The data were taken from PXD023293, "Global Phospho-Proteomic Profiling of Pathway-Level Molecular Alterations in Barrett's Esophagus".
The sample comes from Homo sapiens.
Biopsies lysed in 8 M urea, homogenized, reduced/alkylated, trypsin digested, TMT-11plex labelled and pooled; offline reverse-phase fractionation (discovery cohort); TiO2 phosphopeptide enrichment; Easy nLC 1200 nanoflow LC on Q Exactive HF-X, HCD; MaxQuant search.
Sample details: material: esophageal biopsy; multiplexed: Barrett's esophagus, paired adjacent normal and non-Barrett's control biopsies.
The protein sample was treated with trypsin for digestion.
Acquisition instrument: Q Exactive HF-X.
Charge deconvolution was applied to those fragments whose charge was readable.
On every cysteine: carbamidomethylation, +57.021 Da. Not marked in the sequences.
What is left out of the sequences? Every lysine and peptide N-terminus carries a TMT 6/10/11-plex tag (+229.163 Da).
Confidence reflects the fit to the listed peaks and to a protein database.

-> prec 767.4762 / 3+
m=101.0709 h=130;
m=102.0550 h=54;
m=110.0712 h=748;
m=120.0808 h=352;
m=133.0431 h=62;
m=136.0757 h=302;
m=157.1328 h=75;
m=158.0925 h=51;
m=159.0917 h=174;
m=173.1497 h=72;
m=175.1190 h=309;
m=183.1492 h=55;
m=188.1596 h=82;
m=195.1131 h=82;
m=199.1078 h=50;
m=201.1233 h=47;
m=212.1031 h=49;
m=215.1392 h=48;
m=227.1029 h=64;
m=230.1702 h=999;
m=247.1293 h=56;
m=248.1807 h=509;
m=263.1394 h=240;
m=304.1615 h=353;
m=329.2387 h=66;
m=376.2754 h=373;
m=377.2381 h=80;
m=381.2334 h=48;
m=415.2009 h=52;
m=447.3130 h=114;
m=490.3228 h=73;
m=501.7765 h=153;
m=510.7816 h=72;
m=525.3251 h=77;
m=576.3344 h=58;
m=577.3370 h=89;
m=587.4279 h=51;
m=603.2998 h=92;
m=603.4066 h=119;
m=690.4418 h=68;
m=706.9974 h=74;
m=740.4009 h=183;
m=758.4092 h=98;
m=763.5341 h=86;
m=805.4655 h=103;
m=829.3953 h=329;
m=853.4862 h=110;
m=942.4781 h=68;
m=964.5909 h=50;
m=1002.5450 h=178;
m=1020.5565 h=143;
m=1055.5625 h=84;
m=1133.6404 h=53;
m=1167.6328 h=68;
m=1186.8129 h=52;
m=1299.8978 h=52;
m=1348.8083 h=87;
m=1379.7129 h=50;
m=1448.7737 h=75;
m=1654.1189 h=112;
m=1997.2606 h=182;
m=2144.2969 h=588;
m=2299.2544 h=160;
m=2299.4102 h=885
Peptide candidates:
- KLKEILLQVEDER (prob. 90%)
Chemical formula: C95[13C]12H185N22[15N]3O29 | Calculated monoisotopic mass: 2299.4084 Da | Backbone bonds with an ion: 8 of 12 | Source protein: Myosin-11 (MYH11, P35749) | Residues: 1850-1862 | Species: Homo sapiens | Measured neutral mass: 2299.407 Da
Fragment annotation:
Imm-Q: 101.0709
Imm-E: 102.0550
y1-NH3: 158.0925
y1: 175.1190
tag ion: 230.1702
y2: 304.1615
b1: 587.4279
b6++: 706.9974
b7++: 763.5341
b4: 1186.8129
b5: 1299.8978
b8: 1654.1189
b11: 1997.2606